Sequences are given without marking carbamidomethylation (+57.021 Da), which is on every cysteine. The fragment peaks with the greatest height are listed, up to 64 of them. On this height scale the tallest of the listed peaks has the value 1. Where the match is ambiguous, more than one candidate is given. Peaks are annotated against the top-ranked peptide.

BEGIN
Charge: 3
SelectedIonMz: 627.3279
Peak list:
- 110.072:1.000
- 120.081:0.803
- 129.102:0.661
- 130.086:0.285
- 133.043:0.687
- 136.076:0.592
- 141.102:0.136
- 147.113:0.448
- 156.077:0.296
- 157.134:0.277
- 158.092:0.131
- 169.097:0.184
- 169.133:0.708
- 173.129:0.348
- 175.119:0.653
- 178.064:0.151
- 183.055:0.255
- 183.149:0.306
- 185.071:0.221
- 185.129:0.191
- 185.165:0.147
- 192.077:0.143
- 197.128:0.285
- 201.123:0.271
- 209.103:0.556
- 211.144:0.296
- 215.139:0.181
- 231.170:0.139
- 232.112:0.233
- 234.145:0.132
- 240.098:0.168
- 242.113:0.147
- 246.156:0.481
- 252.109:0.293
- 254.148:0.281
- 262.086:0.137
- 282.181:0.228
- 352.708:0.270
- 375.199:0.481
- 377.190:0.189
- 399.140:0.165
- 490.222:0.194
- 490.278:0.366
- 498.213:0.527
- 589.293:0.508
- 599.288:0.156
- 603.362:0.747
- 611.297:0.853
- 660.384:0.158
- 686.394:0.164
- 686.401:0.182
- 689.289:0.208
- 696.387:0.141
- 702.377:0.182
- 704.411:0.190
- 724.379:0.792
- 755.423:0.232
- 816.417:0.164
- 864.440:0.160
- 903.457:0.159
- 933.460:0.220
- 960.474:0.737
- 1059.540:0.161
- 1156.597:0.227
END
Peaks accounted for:
| m/z | ion |
|---|---|
| 175.12 | y1 |
| 246.16 | y2 |
| 375.20 | y3 |
| 490.22 | y4 |
| 589.29 | y5 |
| 702.38 | y6 |
| 816.42 | y7 |
| 903.46 | y8 |
| 960.47 | y9 |
| 1059.54 | y10 |
| 1156.60 | y11 |
| 252.11 | b2 |
| 399.14 | b3 |
| 498.21 | b4 |
| 611.30 | b5 |
| 724.38 | b6 |
| 158.09 | y1-17 |
| 660.38 | b6-64 |
| 696.39 | a6 |
| 254.15 | internal-PVG |
| 110.07 | Imm-H |
Candidate sequences:
- HNM[Oxidation]VLLPVGSNLVDEAR - secure
Modified residues: oxidation on M3; Molecular formula: C80H134N24O26S; Precursor mass error: -0.2 ppm; Intensity explained: 40%; Source protein: Xaa-Pro aminopeptidase ApepP (LOC118280984, A0A9R0EZF7); Species: Spodoptera frugiperda; Precursor neutral mass: 1878.962 Da; Stretches of unproven order: H1-N2

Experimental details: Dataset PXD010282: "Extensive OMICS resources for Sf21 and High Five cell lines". Organisms in this study: Spodoptera frugiperda and Trichoplusia ni. Sample conditions: strain: Sf21; material: cells; extract: tryptic peptides, high pH reversed-phase prefractionated; method: MaxQuant Andromeda peak list, HCD FTMS. The sample was digested using trypsin. Fragments with a clear isotope pattern were recalculated as singly charged ions.